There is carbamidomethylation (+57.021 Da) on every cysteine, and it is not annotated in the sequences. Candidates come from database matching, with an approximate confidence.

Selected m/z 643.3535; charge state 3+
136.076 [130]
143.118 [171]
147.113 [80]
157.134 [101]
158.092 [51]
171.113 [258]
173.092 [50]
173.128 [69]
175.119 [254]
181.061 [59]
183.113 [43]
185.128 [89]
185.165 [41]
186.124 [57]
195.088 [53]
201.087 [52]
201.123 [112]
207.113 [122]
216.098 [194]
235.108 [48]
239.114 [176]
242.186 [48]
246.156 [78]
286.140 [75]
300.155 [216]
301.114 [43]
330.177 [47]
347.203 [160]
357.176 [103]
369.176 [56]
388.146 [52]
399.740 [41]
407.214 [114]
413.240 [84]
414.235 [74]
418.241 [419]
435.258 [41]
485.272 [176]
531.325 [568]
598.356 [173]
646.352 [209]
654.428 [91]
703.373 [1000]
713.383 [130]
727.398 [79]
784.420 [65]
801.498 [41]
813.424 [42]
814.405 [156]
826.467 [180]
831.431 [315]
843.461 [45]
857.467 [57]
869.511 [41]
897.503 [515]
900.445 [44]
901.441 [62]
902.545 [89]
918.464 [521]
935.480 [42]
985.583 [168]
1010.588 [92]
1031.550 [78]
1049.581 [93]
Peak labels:
y1 +R 175.12
y2 +A 246.16
y3 +T 347.20
y4 +A 418.24
y5 +I 531.33
y6 +D 646.35
y7 +G 703.37
y8 +Q 831.43
y9 +S 918.46
y10 +L 1031.55
b2 +VA 171.11
b3 +E 300.16
b4 +L 413.24
b6 +KG 598.36
b7 +D 713.38
b8 +I 826.47
b9 +A 897.50
b10 +L 1010.59
y1-NH3 158.09
y3-NH3 330.18
y8-H2O 813.42
y8-NH3 814.41
y8-H2O++ 407.21
y9-H2O 900.45
y9-NH3 901.44
a2 143.12
a9 869.51
int. IA-CO 157.13
int. AT 173.09
int. LS-CO 173.13
int. LS-H2O 183.11
int. IA 185.13
int. KG 186.12
int. AE 201.09
int. LS 201.12
int. SQ 216.10
int. LK 242.19
int. GDI 286.14
int. QGD 301.11
int. GDIA 357.18
int. SQGD 388.15
int. LKGD 414.24
Hits:
* VAELKGDIALSQGDIATAR [firm, 99%]
Mods: none
Elemental formula: C82H142N24O29
Mass error: +0.6 ppm
Matched intensity: 80%
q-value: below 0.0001
Observed mass: 1927.039 Da
Probable co-eluting peptide: THM[+15.9949]TFPVLLGR, charge 2, m/z 644.35; its peaks: b2 239.11, y6 654.43, y7 801.50, y8 902.55, y9 1049.58

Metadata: Source organism: Aliivibrio salmonicida LFI1238. Proteolysis was carried out with trypsin. The instrument was Q Exactive, and the fragmentation method was HCD.